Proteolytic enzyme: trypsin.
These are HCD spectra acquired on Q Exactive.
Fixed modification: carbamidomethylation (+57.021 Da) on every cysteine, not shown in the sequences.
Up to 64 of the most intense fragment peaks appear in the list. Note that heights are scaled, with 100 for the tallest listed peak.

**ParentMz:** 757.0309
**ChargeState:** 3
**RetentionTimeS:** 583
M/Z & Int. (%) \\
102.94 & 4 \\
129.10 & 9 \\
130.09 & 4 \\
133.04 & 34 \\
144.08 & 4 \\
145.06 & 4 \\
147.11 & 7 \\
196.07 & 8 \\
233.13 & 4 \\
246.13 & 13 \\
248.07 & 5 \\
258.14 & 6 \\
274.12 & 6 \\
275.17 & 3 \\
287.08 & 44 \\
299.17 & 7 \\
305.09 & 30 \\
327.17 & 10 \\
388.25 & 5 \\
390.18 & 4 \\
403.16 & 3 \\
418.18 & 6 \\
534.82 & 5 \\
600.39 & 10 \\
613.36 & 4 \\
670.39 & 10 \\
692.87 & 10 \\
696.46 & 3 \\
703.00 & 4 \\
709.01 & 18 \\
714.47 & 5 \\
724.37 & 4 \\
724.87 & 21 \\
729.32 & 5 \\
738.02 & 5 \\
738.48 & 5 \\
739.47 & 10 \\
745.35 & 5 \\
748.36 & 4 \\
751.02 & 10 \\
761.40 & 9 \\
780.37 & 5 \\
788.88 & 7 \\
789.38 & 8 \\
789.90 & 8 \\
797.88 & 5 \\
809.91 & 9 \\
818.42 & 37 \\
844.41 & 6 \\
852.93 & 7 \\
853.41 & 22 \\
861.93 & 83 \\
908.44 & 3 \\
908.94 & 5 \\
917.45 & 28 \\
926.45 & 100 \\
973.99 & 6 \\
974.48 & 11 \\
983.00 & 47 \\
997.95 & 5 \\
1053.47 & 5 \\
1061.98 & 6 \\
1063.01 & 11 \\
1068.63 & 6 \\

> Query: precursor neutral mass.
From (m/z − 1.00728) × 3 we get 2268.071 Da.

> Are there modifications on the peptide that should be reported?
No reportable modification.

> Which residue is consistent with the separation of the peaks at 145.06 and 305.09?
The peaks are 160.03 apart, matching cysteine (C) with carbamidomethylation with residue mass 160.03.

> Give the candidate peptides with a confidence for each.
GSCLESGGHSNDRNKGPQLQK [confident, 99%]

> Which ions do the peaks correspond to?
129.10,y_1-H2O
130.09,y_1-NH3
133.04,imm. C(cam)
145.06,b_2
147.11,y_1
246.13,int CL-CO
248.07,int SC
258.14,y_2-NH3
274.12,int CL
275.17,y_2
287.08,b_3-H2O
305.09,b_3
388.25,y_3
390.18,a_4
403.16,int CLE
418.18,b_4
534.82,y_9^2
613.36,y_5
670.39,y_6
692.87,y_12^2
709.01,y_19^3
738.02,y_20^3
751.02,precursor-H2O^3
761.40,y_13^2
789.90,y_14^2
809.91,y_15-NH3^2
818.42,y_15^2
852.93,y_16-H2O^2
853.41,y_16-NH3^2
861.93,y_16^2
917.45,y_17-H2O^2
926.45,y_17^2
973.99,y_18-H2O^2
974.48,y_18-NH3^2
983.00,y_18^2
997.95,b_19^2
1053.47,b_20-NH3^2
1061.98,b_20^2
1063.01,y_19^2
1068.63,y_9